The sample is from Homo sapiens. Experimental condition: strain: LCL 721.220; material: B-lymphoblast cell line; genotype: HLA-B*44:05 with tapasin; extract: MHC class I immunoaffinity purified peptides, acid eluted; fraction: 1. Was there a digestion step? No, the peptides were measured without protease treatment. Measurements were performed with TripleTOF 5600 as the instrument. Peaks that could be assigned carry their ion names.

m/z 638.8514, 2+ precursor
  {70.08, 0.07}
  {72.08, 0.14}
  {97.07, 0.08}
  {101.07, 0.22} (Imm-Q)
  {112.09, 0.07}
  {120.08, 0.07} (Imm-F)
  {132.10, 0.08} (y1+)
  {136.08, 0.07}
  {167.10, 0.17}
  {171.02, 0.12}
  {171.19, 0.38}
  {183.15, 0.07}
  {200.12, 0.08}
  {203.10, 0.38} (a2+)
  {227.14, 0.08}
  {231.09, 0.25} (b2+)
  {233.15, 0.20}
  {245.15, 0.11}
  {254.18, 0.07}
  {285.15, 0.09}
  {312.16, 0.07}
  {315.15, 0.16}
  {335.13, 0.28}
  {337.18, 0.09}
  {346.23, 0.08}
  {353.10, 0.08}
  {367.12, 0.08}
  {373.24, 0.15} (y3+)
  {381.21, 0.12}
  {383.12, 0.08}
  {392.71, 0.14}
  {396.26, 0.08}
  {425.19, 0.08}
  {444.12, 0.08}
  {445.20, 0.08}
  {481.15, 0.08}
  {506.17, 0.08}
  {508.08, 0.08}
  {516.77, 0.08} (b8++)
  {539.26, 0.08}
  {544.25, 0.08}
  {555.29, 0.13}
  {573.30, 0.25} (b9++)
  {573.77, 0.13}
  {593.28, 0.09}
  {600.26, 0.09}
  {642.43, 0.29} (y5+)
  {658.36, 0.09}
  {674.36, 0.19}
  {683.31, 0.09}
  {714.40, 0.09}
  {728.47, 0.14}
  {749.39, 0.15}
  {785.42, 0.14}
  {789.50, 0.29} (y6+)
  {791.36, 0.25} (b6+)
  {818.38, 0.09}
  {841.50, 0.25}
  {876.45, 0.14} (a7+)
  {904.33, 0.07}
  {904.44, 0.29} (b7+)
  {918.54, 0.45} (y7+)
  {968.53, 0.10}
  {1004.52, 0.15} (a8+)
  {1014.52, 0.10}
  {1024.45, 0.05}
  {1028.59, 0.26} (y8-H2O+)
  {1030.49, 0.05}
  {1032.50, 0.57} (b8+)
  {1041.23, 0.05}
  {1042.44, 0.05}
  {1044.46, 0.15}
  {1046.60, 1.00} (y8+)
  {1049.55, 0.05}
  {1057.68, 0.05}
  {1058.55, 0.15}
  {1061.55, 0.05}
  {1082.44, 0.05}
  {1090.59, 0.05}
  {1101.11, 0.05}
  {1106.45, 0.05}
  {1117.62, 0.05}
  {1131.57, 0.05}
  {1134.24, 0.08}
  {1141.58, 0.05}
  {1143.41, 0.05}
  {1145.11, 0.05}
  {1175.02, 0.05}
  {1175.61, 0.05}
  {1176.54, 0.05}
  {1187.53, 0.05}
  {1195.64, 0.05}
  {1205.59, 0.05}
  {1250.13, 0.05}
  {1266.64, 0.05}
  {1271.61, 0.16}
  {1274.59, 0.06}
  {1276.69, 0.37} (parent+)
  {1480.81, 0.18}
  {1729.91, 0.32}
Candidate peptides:
  TEQEFRIQLL, 0.99
Formula: C57H93N15O18
Precursor mass error: +4.7 ppm
Bond coverage: 8 of 9
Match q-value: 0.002
Source protein: Eukaryotic translation initiation factor 3 subunit L (EIF3L, Q9Y262)
Location: 482-491
Organism: Homo sapiens
Observed mass: 1275.688 Da